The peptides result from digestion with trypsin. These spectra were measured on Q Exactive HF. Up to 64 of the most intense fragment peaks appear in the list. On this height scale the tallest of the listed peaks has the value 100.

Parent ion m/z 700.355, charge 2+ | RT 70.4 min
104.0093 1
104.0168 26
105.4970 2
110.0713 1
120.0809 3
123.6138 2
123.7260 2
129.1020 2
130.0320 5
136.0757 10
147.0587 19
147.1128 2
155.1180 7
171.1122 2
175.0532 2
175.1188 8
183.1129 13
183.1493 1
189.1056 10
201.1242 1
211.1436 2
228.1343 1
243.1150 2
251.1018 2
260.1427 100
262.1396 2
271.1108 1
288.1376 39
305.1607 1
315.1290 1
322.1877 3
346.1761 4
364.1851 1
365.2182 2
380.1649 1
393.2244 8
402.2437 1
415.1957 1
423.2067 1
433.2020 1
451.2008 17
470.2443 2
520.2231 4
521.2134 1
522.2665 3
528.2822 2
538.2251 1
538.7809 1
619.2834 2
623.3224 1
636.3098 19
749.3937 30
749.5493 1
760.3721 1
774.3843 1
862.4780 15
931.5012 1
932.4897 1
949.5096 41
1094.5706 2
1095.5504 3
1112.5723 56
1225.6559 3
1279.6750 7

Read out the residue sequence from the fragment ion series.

Precursor: m/z 700.355; charge: 2+; neutral mass: 1398.695 Da.

We read the y series from the C-terminus, starting from water plus a proton (19.018):
y1 175.1188: +156.1010 = R
y2 322.1877: +147.0689 = F
y3 393.2244: +71.0367 = A
y4 522.2665: +129.0421 = E
y5 636.3098: +114.0433 = N
y6 749.3937: +113.0839 = L/I
y7 862.4780: +113.0843 = L/I
y8 949.5096: +87.0316 = S
y9 1112.5723: +163.0627 = Y
y10 1225.6559: +113.0836 = L/I
Last y -> MH+ (whole peptide): 174.05 = C(+71.04)

The b series is read from the N-terminus and starts from a proton (1.007):
b2 288.1376: +287.1303 = possibly C(+71.04) + L/I, or M + R, or T + W
b3 451.2008: +163.0632 = Y

The match is the peptide C(pam)LYSLINEAFR. Its calculated mass is 1398.697 Da. Caveat: nothing in these steps tells L from I.

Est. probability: 99%
Fragment matches: y1 +R at 175.1188 | y2 +F at 322.1877 | y3 +A at 393.2244 | y4 +E at 522.2665 | y5 +N at 636.3098 | y6 +I at 749.3937 | y7 +L at 862.4780 | y8 +S at 949.5096 | y9 +Y at 1112.5723 | y10 +L at 1225.6559 | b2 +C(pam)L at 288.1376 | b3 +Y at 451.2008 | y2-NH3 at 305.1607 | y5-NH3 at 619.2834 | y8-H2O at 931.5012 | y8-NH3 at 932.4897 | y9-H2O at 1094.5706 | y9-NH3 at 1095.5504 | b4-H2O at 520.2231 | a1 at 147.0587 | a2 at 260.1427 | a3 at 423.2067 | internal-SL-H2O at 183.1129 | internal-SL at 201.1242 | internal-IN at 228.1343 | internal-YS at 251.1018 | internal-NEA at 315.1290 | internal-LYS-H2O at 346.1761 | internal-LYS at 364.1851 | F immonium at 120.0809 | Y immonium at 136.0757